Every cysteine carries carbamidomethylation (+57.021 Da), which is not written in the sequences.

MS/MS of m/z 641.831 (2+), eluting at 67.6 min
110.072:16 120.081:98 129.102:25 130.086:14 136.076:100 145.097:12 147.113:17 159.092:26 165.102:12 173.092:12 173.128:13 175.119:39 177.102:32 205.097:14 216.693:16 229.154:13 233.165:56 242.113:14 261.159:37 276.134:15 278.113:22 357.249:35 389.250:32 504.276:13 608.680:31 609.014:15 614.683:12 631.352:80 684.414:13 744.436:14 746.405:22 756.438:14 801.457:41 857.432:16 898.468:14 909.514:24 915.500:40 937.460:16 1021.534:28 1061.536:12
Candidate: GFYNGLGTNAIR, confident
Modifications: none
Chemical formula: C57H87N17O17
Matched intensity: 47%
Protein: Mitochondrial fad carrier protein (A0A0F7SSS9)
Residues: 283-294
Organism: Phaffia rhodozyma
Assignments: immonium F (120.081), immonium Y (136.076), y1 (175.119), a2 (177.102), b2 (205.097), YN internal (278.113), y6 (631.352), y7 (744.436), y8 (801.457), y9-NH3 (898.468), y9 (915.500), y10-NH3 (1061.536)

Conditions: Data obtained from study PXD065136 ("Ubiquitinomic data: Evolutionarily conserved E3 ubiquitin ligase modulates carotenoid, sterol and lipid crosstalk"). Source species: Phaffia rhodozyma. Sample details: strain: CBS 6938; material: cells; time: 12 h culture; extract: K-ε-GG ubiquitin remnant peptide enrichment. Proteins were proteolysed with trypsin. Instrument used: Q Exactive HF-X. Fragmentation used: HCD.